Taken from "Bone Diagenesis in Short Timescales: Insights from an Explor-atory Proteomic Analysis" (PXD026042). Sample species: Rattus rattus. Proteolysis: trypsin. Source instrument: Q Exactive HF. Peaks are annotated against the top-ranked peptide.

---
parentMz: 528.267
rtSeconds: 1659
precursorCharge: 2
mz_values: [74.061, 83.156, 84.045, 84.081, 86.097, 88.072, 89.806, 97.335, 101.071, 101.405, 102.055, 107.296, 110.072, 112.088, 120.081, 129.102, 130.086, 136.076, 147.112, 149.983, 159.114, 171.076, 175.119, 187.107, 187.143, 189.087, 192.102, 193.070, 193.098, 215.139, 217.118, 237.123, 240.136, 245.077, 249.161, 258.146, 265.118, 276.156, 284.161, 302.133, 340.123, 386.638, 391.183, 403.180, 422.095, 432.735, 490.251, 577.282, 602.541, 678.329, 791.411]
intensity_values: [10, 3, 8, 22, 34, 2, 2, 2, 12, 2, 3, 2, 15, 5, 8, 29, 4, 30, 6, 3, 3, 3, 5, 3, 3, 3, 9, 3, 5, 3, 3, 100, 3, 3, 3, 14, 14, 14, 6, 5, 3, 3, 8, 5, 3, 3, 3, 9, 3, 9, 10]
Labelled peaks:
147.112  y1
276.156  y2
391.183  y3
490.251  y4
577.282  y5
678.329  y6
791.411  y7
265.118  b2
129.102  y1-H2O
130.086  y1-NH3
258.146  y2-H2O
74.061  a1
237.123  a2
159.114  internal SV-CO
171.076  internal TS-H2O
187.107  internal SV
187.143  internal LT-CO
189.087  internal TS
215.139  internal LT
245.077  internal DE
302.133  internal SVD
403.180  internal TSVD
84.045  immonium E-H2O
84.081  immonium K-NH3
86.097  immonium L/I
102.055  immonium E
136.076  immonium Y
Candidate peptides: {"TYLTSVDEK": "99%"}
PTMs: none
Theoretical neutral mass: 1054.5183 Da
Neutral mass: 1054.519 Da
Residues whose order the peaks leave open: T1-Y2